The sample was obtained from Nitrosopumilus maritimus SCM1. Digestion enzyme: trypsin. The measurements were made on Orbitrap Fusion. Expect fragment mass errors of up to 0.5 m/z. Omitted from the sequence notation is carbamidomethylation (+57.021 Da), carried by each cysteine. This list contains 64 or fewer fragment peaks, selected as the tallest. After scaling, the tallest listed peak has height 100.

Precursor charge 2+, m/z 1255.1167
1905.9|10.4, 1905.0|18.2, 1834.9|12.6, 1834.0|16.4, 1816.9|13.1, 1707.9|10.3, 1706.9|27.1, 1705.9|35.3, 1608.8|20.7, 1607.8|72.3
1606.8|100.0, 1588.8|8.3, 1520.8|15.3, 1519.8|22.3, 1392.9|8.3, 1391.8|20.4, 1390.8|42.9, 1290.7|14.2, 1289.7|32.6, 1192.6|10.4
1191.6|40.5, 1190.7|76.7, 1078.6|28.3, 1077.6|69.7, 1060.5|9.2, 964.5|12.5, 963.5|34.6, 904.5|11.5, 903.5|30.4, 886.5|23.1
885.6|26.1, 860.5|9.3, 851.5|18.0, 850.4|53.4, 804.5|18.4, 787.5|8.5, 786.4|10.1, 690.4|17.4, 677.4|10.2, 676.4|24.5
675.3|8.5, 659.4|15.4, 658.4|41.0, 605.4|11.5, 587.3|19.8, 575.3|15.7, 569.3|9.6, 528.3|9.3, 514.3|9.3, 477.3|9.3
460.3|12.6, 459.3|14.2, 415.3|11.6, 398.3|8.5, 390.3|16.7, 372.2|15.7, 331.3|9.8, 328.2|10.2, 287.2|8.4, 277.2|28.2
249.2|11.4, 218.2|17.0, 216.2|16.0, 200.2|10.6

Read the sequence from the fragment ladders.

For the precursor at m/z 1255.1167 in charge state 2+, the neutral mass is 2508.219 Da.

y series, C-terminal residue first, counted from water plus a proton (19.018):
y2 218.2: +199.2 = a gap that may be A + K/Q (this step gives no order)
y3 331.3: +113.1 = L/I
y4 460.3: +129.0 = E
y5 575.3: +115.0 = D
y6 690.4: +115.1 = D
y7 850.4: +160.0 = C(+57.02)
y8 963.5: +113.1 = L/I
y9 1077.6: +114.1 = N
y10 1190.7: +113.1 = L/I
y11 1289.7: +99.0 = V
y12 1390.8: +101.1 = T
y13 1519.8: +129.0 = E
y14 1606.8: +87.0 = S
y15 1705.9: +99.1 = V
y16 1834.0: +128.1 = K/Q
y17 1905.0: +71.0 = A
Last y ion to MH+: 604.2 = a gap of unknown composition

From a start of one proton (1.007), the b ions read from the N-terminal end:
b2 277.2: +276.2 = a gap that may be E + F, or E + M(+15.99), or L/I + Y (this step gives no order)
b3 390.3: +113.1 = L/I
b4 477.3: +87.0 = S
b5 605.4: +128.1 = K/Q
b6 676.4: +71.0 = A
b7 804.5: +128.1 = K/Q
b8 903.5: +99.0 = V

From these steps alone: <gap 276.2>LS(K/Q)A(K/Q)VSETVLNLCDDEL<gap 199.2>. Each L may be isoleucine.

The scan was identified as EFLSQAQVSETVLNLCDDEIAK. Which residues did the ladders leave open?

The gap of 276.2 is EF, calculated 276.111.
The gap of 199.2 is AK, calculated 199.132.
Whole peptide: calculated 2508.205 Da, measured 2508.219.

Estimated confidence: very strong
Ion assignments:
* 1606.8 = y14
* 1190.7 = y10
* 1607.8 = y14 13C
* 1077.6 = y9
* 850.4 = y7
* 1390.8 = y12
* 658.4 = b6-H2O
* 1191.6 = y10 13C
* 1705.9 = y15
* 963.5 = y8
* 1289.7 = y11
* 903.5 = b8
* 1078.6 = y9 13C
* 277.2 = b2
* 1706.9 = y15 13C
* 885.6 = b8-H2O
* 676.4 = b6
* 1519.8 = y13
* 1391.8 = y12 13C
* 587.3 = b5-H2O
* 804.5 = b7
* 1905.0 = y17
* 851.5 = y7 13C
* 690.4 = y6
* 218.2 = y2
* 390.3 = b3
* 1834.0 = y16
* 372.2 = b3-H2O
* 575.3 = y5
* 1520.8 = y13 13C
* 1290.7 = y11 13C
* 459.3 = b4-H2O
* 1816.9 = y16-NH3
* 1834.9 = y16 13C
* 460.3 = y4
* 964.5 = y8 13C
* 605.4 = b5
* 904.5 = b8 13C
* 249.2 = a2
* 200.2 = y2-H2O
* 1905.9 = y17 13C
* 677.4 = b6 13C
* 786.4 = b7-H2O
* 331.3 = y3
* 477.3 = b4
* 1060.5 = y9-NH3 or y19++
* 1588.8 = y14-H2O